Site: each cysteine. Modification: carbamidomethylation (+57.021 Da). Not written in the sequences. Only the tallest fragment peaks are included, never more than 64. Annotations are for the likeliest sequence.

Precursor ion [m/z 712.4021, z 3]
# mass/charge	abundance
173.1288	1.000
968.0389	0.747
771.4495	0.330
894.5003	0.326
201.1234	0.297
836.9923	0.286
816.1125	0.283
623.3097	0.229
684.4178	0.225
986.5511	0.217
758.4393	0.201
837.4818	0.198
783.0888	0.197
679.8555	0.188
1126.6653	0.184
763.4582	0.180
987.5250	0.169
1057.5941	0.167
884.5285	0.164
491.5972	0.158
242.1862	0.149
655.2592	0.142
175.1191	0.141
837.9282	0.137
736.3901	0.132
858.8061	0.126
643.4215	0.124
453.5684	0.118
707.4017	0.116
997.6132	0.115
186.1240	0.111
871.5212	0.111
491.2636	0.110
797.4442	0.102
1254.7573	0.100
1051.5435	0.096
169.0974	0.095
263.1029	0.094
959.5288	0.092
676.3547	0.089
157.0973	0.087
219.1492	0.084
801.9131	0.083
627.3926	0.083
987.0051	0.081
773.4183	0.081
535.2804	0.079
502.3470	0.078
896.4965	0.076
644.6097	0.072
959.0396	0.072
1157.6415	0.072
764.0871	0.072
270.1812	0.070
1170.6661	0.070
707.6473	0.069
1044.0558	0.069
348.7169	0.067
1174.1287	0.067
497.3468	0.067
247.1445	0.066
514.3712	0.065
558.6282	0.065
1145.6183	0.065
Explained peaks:
| m/z | ion |
|---|---|
| 627.3926 | y5 |
| 684.4178 | y6 |
| 771.4495 | y7 |
| 884.5285 | y8 |
| 997.6132 | y9 |
| 1126.6653 | y10 |
| 1254.7573 | y11 |
| 763.4582 | y14(2+) |
| 836.9923 | y15(2+) |
| 894.5003 | y16(2+) |
| 968.0389 | y17(2+) |
| 201.1234 | b2 |
| 242.1862 | y2-H2O |
| 959.0396 | y17-H2O(2+) |
| 959.5288 | y17-NH3(2+) |
| 173.1288 | a2 |
| 263.1029 | internal-FD |
Candidate: SIFDFSALKELLSGPNRLK
Confidence in the match: 0.99
PTMs: none | Molecular formula: C98H159N25O28 | Source protein: Phosphoglucomutase-1 (PGM1, P36871) | Protein's organism: Homo sapiens | Precursor neutral mass: 2134.184 Da

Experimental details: The sample under study is from Homo sapiens. Sample details: material: lung tissue; clinical group: lung adenocarcinoma tumor; method: nanoLC-MS/MS, Q Exactive Plus, data-dependent, label-free. Digestion protease: trypsin. Fragmentation used: HCD.